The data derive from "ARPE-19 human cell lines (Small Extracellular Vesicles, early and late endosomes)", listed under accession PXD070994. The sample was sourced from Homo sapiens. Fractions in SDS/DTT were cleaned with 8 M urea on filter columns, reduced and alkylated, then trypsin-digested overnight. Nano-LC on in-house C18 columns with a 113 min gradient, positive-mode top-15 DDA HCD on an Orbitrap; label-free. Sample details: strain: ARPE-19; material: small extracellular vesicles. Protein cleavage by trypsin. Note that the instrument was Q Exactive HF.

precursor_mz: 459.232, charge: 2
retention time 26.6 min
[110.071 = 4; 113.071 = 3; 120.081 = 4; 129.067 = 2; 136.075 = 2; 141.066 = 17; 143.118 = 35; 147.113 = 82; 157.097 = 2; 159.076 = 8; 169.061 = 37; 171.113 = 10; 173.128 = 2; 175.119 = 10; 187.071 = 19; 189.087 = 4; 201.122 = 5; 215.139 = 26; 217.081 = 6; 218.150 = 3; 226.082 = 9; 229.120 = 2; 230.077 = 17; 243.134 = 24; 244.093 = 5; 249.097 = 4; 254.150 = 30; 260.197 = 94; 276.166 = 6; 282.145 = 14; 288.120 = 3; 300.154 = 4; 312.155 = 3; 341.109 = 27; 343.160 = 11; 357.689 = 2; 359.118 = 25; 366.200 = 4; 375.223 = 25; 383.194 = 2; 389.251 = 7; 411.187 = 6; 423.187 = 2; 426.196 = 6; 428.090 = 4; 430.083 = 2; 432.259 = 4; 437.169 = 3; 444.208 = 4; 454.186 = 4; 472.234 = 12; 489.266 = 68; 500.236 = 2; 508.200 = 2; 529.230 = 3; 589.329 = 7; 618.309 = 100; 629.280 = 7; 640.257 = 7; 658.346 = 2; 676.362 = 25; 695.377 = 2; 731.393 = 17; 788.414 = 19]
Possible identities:
  EGLENDLK - near certain
Modifications: none
Formula: C38H64N10O16
Calculated monoisotopic mass: 916.4502 Da
Backbone bonds with an ion: 7 of 7
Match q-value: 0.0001
From protein: Programmed cell death 6-interacting protein (PDCD6IP, Q8WUM4)
Species: Homo sapiens
Neutral mass: 916.449 Da
Order not fixed by the main ion series: none
Fragment assignments: y1 = 147.113 | y2 = 260.197 | y3 = 375.223 | y4 = 489.266 | y5 = 618.309 | y6 = 731.393 | y6 2+ = 366.200 | y7 = 788.414 | b2 = 187.071 | b3 = 300.154 | y6-NH3 2+ = 357.689 | b2-H2O = 169.061 | b3-H2O = 282.145 | b4-H2O = 411.187 | b6-H2O = 640.257 | a2 = 159.076 | int(GL-CO) = 143.118 | int(GL) = 171.113 | int(DL-CO) = 201.122 | int(LE-CO) = 215.139 | int(EN-H2O) = 226.082 | int(DL) = 229.120 | int(ND) = 230.077 | int(LE) = 243.134 | int(EN) = 244.093 | int(END-H2O) = 341.109 | int(NDL) = 343.160 | int(END) = 359.118